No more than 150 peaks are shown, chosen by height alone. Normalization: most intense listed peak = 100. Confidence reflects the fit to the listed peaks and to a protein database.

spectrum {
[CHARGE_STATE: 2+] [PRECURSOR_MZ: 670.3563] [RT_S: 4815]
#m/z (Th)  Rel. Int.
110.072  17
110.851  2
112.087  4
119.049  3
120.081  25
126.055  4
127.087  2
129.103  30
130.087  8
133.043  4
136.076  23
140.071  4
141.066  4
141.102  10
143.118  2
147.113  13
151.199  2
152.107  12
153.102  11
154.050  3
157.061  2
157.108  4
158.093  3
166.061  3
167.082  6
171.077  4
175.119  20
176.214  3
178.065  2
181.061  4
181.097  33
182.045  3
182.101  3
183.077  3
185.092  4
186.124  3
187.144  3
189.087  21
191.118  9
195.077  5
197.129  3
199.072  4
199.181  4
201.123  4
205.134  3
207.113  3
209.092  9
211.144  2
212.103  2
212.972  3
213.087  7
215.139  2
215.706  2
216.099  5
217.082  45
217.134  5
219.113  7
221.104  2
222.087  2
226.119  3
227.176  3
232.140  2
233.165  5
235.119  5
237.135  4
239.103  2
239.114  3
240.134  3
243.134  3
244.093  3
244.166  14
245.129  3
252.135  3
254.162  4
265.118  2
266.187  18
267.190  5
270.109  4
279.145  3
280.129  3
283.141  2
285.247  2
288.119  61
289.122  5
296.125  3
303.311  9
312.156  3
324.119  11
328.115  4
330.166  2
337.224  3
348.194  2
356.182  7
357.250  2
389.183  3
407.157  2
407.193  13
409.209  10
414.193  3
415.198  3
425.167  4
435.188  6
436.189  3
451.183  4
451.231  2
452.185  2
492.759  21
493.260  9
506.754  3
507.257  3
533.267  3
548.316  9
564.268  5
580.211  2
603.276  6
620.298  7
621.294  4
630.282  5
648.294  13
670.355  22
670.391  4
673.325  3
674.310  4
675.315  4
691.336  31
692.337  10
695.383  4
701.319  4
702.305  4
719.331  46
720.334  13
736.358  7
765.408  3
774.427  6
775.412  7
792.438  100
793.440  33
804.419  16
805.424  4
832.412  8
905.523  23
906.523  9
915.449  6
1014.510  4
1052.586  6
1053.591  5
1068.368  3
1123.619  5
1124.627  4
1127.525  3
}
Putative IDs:
1) SEAFLPFSTGKR (prob. 99%)
Molecular formula: C61H94N16O18; Precursor error: +3.6 ppm; Cleavages seen: 7 of 11
Ion assignments:
ion	m/z
imm R-NH3	112.087
imm F	120.081
y1-H2O	157.108
y1-NH3	158.093
y1	175.119
a2	189.087
b2-H2O	199.072
b2	217.082
b3-H2O	270.109
b3	288.119
b3 M+1	289.122
y6 2+	348.194
a4	407.193
b4	435.188
b4 M+1	436.189
y5	548.316
precursor 2+	670.355
y6	695.383
y7-H2O	774.427
y7-NH3	775.412
y7	792.438
y7 M+1	793.440
y8	905.523
y8 M+1	906.523
y9	1052.586
y9 M+1	1053.591
y10	1123.619
y10 M+1	1124.627

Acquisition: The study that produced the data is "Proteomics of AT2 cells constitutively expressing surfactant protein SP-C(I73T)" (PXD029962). The sample was obtained from Mus musculus. The proteins had been digested by trypsin. The mass spectrometer used was Q Exactive HF, with HCD as the fragmentation method.